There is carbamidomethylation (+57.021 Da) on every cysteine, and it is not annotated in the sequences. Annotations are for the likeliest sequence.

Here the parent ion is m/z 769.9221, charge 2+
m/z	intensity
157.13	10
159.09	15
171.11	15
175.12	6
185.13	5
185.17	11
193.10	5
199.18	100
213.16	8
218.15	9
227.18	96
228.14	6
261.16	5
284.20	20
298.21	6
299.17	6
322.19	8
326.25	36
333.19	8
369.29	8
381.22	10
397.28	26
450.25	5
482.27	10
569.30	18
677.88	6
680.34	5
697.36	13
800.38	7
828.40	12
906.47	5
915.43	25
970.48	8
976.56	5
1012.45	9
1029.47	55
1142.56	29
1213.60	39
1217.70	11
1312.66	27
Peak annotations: {"218.15": "y2+ +AK", "381.22": "y3+ +Y", "482.27": "y4+ +T", "569.30": "y5+ +S", "697.36": "y6+ +Q", "828.40": "y7+ +M", "915.43": "y8+ +S", "1029.47": "y9+ +N", "1142.56": "y10+ +I", "1213.60": "y11+ +A", "1312.66": "y12+ +V", "227.18": "b2+ +LI", "326.25": "b3+ +V", "397.28": "b4+ +A", "680.34": "y6-NH3+", "1012.45": "y9-NH3+", "199.18": "a2+", "369.29": "a4+", "157.13": "AI-CO internal", "171.11": "VA internal", "185.13": "AI internal", "185.17": "IV-CO internal", "213.16": "IV internal", "228.14": "IN internal", "284.20": "IVA internal", "299.17": "AIN internal"}
Candidate sequences:
#1 LIVAINSMQSTYAK, secure, 99%
Calculated mass: 1537.8174 Da
Backbone bonds with an ion: 11 of 13
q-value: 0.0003
Taxon: Bombyx mori
Observed mass: 1537.830 Da
Order taken from the database: A13-K14

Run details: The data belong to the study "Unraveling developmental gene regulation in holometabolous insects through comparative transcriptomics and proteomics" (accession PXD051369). Species of origin: Bombyx mori. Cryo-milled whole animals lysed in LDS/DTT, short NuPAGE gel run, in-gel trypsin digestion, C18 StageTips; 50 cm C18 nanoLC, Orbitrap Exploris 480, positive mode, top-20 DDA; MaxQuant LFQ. Experimental condition: material: whole animal; time: egg, freshly laid (white); stage: egg. Protease: trypsin. Instrument: Orbitrap Exploris 480 (fragmentation by HCD).